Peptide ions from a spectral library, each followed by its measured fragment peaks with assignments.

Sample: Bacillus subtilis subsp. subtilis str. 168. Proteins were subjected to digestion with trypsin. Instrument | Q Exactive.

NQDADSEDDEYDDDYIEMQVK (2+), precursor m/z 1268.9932
* 130.09, Intensität 22 <y1-17>
* 132.08, Intensität 59
* 147.11, Intensität 11 <y1>
* 189.24, Intensität 9
* 192.07, Intensität 26
* 197.05, Intensität 9
* 209.06, Intensität 18
* 210.33, Intensität 51
* 210.74, Intensität 9
* 224.04, Intensität 76
* 226.08, Intensität 51 <b2-17>
* 243.11, Intensität 100 <b2>
* 246.18, Intensität 27 <y2>
* 305.28, Intensität 7
* 323.10, Intensität 12
* 340.12, Intensität 12 <b3-18>
* 341.11, Intensität 23 <b3-17>
* 357.21, Intensität 11 <y3-17>
* 358.14, Intensität 42 <b3>
* 374.24, Intensität 24 <y3>
* 395.12, Intensität 12
* 401.18, Intensität 10 <a4>
* 412.14, Intensität 12 <b4-17>
* 429.18, Intensität 11 <b4>
* 505.28, Intensität 50 <y4>
* 510.15, Intensität 12
* 544.20, Intensität 31 <b5>
* 596.19, Intensität 9
* 634.33, Intensität 97 <y5>
* 747.41, Intensität 13 <y6>
* 748.40, Intensität 11
* 1025.50, Intensität 10 <y8>
* 1255.55, Intensität 19 <y10>
* 1418.61, Intensität 35 <y11>
* 1548.66, Intensität 12
* 1663.67, Intensität 12
* 1778.72, Intensität 14
How sure: almost certain, 99%

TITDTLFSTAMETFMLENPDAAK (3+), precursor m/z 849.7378
* 101.07, Intensität 4
* 102.06, Intensität 5 <immonium E>
* 103.05, Intensität 3
* 104.05, Intensität 20 <immonium M>
* 120.08, Intensität 70 <immonium F>
* 129.10, Intensität 5 <y1-18>
* 130.09, Intensität 5 <y1-17>
* 147.11, Intensität 10 <y1>
* 187.14, Intensität 100 <a2>
* 195.08, Intensität 3
* 203.08, Intensität 3 <AM internal>
* 203.12, Intensität 4
* 213.09, Intensität 10 <PD internal>
* 215.14, Intensität 38 <b2>
* 217.08, Intensität 4 <TD internal>
* 217.14, Intensität 7 <ML-28 internal>
* 218.15, Intensität 11 <y2>
* 221.13, Intensität 7 <TF-28 internal>
* 243.13, Intensität 3 <LE internal>
* 245.13, Intensität 3 <ML internal>
* 249.12, Intensität 5 <TF internal>
* 251.12, Intensität 4 <FM-28 internal>
* 261.09, Intensität 8 <ME internal>
* 279.12, Intensität 4 <FM internal>
* 284.12, Intensität 7 <PDA internal>
* 289.19, Intensität 13 <y3>
* 300.12, Intensität 6 <TDT-18 internal>
* 316.19, Intensität 6 <b3>
* 318.13, Intensität 10 <TDT internal>
* 344.13, Intensität 8
* 355.16, Intensität 6 <PDAA internal>
* 398.17, Intensität 3 <NPDA internal>
* 404.22, Intensität 4 <y4>
* 413.20, Intensität 7 <b4-18>
* 431.21, Intensität 8 <b4>
* 483.26, Intensität 3 <y5-18>
* 496.24, Intensität 5
* 501.27, Intensität 48 <y5>
* 514.25, Intensität 9 <b5-18>
* 532.26, Intensität 7 <b5>
* 560.27, Intensität 3
* 578.28, Intensität 4
* 598.28, Intensität 4 <y6-17>
* 609.32, Intensität 6
* 615.31, Intensität 34 <y6>
* 627.34, Intensität 10 <b6-18>
* 645.35, Intensität 7 <b6>
* 726.34, Intensität 6 <y7-18>
* 744.35, Intensität 46 <y7>
* 748.35, Intensität 3
* 750.32, Intensität 4
* 774.41, Intensität 6 <b7-18>
* 792.41, Intensität 6 <b7>
* 857.44, Intensität 49 <y8>
* 944.47, Intensität 7
* 988.48, Intensität 49 <y9>
* 1015.51, Intensität 6
* 1033.52, Intensität 14 <b10-18>
* 1051.53, Intensität 3 <b10>
* 1135.55, Intensität 24 <y10>
* 1236.59, Intensität 18 <y11>
* 1365.64, Intensität 10 <y12>
* 1394.66, Intensität 7 <b13-18>
* 1496.68, Intensität 4 <y13>
How sure: almost certain, 99%

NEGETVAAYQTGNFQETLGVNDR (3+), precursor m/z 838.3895
* 101.07, Intensität 3 <immonium Q>
* 102.06, Intensität 2 <immonium E>
* 120.08, Intensität 9 <immonium F>
* 129.10, Intensität 16
* 130.09, Intensität 3
* 136.08, Intensität 12 <immonium Y>
* 147.11, Intensität 8
* 175.12, Intensität 10 <y1>
* 205.06, Intensität 5
* 211.88, Intensität 2
* 215.14, Intensität 3 <TL internal>
* 216.10, Intensität 6 <a2>
* 224.04, Intensität 8
* 226.08, Intensität 5 <b2-18>
* 228.13, Intensität 2
* 234.14, Intensität 5
* 242.15, Intensität 3 <VAA internal>
* 244.09, Intensität 12 <b2>
* 246.18, Intensität 3
* 261.09, Intensität 5
* 273.12, Intensität 2 <a3>
* 290.15, Intensität 2 <y2>
* 292.13, Intensität 4 <YQ internal>
* 301.11, Intensität 3 <b3>
* 391.13, Intensität 5
* 404.19, Intensität 15 <y3>
* 430.16, Intensität 3 <b4>
* 503.25, Intensität 4 <y4>
* 507.26, Intensität 2 <y9-18(2+)>
* 513.20, Intensität 3
* 519.19, Intensität 2
* 531.21, Intensität 4
* 560.28, Intensität 35 <y5>
* 612.26, Intensität 4 <b6-18>
* 632.28, Intensität 2
* 658.87, Intensität 2
* 673.37, Intensität 12 <y6>
* 701.30, Intensität 2 <b7>
* 755.32, Intensität 3 <b8-17>
* 772.35, Intensität 3 <b8>
* 774.41, Intensität 17 <y7>
* 843.49, Intensität 2
* 885.44, Intensität 3 <y8-18>
* 903.45, Intensität 18 <y8>
* 921.45, Intensität 2
* 942.56, Intensität 4
* 1031.51, Intensität 13 <y9>
* 1043.61, Intensität 13
* 1045.60, Intensität 3
* 1063.49, Intensität 11
* 1074.55, Intensität 2
* 1178.58, Intensität 4 <y10>
* 1179.56, Intensität 2
* 1187.63, Intensität 2
* 1191.57, Intensität 2
* 1192.59, Intensität 2
* 1193.55, Intensität 2
* 1292.62, Intensität 2 <y11>
* 1349.63, Intensität 5
* 1350.65, Intensität 4
* 1433.66, Intensität 3 <y13-17>
* 1450.69, Intensität 7 <y13>
* 1656.87, Intensität 12
* 1674.89, Intensität 100
How sure: almost certain, 99%

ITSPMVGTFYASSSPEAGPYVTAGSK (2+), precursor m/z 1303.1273
* 104.05, Intensität 7 <immonium M>
* 147.11, Intensität 5 <y1>
* 201.11, Intensität 9 <PM-28 internal>
* 229.10, Intensität 30 <PM internal>
* 234.14, Intensität 6 <y2>
* 246.13, Intensität 4
* 284.16, Intensität 6 <b3-18>
* 291.17, Intensität 21 <y3>
* 298.12, Intensität 5 <SPM-18 internal>
* 300.17, Intensität 6
* 316.13, Intensität 13 <SPM internal>
* 328.17, Intensität 23 <PMV internal>
* 362.20, Intensität 18 <y4>
* 385.19, Intensität 5 <PMVG internal>
* 387.20, Intensität 6
* 415.20, Intensität 15 <SPMV internal>
* 417.18, Intensität 5 <TSPM internal>
* 441.25, Intensität 4
* 454.27, Intensität 6
* 463.25, Intensität 50 <y5>
* 468.23, Intensität 12
* 472.22, Intensität 4
* 486.24, Intensität 11 <PMVGT internal>
* 498.24, Intensität 11
* 512.25, Intensität 4 <b5-18>
* 516.24, Intensität 10
* 530.26, Intensität 5 <b5>
* 555.26, Intensität 8
* 562.32, Intensität 10 <y6>
* 589.30, Intensität 4
* 611.32, Intensität 12 <b6-18>
* 615.29, Intensität 5
* 629.33, Intensität 7 <b6>
* 633.30, Intensität 6 <PMVGTF internal>
* 686.35, Intensität 4 <b7>
* 702.33, Intensität 4
* 714.35, Intensität 7
* 769.39, Intensität 5 <b8-18>
* 796.37, Intensität 5
* 822.43, Intensität 27 <y8>
* 879.46, Intensität 39 <y9>
* 880.45, Intensität 15
* 916.45, Intensität 6 <b9-18>
* 934.45, Intensität 6
* 950.49, Intensität 27 <y10>
* 954.45, Intensität 5
* 1079.53, Intensität 12 <y11>
* 1153.54, Intensität 8
* 1176.59, Intensität 100 <y12>
* 1178.58, Intensität 10
* 1187.56, Intensität 4 <y24-17(2+)>
* 1263.62, Intensität 44 <y13>
* 1350.65, Intensität 25 <y14>
* 1351.63, Intensität 10
* 1437.69, Intensität 40 <y15>
* 1508.72, Intensität 60 <y16>
* 1510.69, Intensität 5
* 1671.78, Intensität 51 <y17>
* 1818.86, Intensität 29 <y18>
* 1920.88, Intensität 8
* 1976.92, Intensität 43 <y20>
* 1978.90, Intensität 5
* 2286.03, Intensität 9
* 2304.09, Intensität 30 <y23>
How sure: almost certain, 99%